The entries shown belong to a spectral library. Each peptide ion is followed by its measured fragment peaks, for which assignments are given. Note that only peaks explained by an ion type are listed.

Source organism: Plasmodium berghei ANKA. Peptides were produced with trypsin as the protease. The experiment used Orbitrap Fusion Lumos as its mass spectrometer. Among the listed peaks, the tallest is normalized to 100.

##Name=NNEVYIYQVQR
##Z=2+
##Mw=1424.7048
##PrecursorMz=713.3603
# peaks
229.094 ... 61 b(2)
358.137 ... 77 b(3)
693.369 ... 50 y(5)
806.453 ... 47 y(6)
969.518 ... 100 y(7)
Confidence in the match: confident